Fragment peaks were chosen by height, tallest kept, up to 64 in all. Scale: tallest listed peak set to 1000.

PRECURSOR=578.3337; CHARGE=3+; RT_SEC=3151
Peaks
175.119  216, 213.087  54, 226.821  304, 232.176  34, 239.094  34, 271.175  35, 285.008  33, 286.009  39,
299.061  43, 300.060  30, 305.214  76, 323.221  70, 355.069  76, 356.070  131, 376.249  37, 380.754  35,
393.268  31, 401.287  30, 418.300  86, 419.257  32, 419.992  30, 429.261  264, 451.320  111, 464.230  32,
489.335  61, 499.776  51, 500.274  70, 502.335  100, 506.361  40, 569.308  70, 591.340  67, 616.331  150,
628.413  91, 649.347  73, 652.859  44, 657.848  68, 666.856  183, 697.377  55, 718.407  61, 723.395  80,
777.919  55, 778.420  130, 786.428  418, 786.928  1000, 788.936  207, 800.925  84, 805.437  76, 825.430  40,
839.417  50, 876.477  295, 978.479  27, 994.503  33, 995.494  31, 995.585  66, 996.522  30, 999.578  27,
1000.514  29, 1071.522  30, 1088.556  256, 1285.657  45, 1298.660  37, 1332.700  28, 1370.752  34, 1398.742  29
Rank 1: (+304.21)-IARPDASSETLIR
Match confidence: secure, 99%
Formula: C68[13C]7H130N20[15N]2O24; Error: -0.6 ppm; Intensity explained: 38%; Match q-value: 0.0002; Order not shown by the fragments: P4-D5, S8-E9
Interpreted peaks: [(175.119, "y(1)"), (271.175, "y(2)-NH3"), (305.214, "whole tag"), (323.221, "b(3)²⁺"), (401.287, "y(3)"), (418.300, "b(1)"), (429.261, "b(5)²⁺"), (489.335, "b(2)"), (502.335, "y(4)"), (616.331, "b(9)²⁺"), (628.413, "b(3)-NH3"), (649.347, "y(12)-H2O²⁺"), (657.848, "b(10)-H2O²⁺"), (666.856, "b(10)²⁺"), (718.407, "y(6)"), (723.395, "b(11)²⁺"), (805.437, "y(7)"), (876.477, "y(8)"), (1071.522, "y(10)-NH3"), (1088.556, "y(10)"), (1298.660, "y(12)-NH3"), (1332.700, "b(10)")]

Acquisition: The peptides come from proteins digested with trypsin. MS/MS acquired on Orbitrap Fusion Lumos.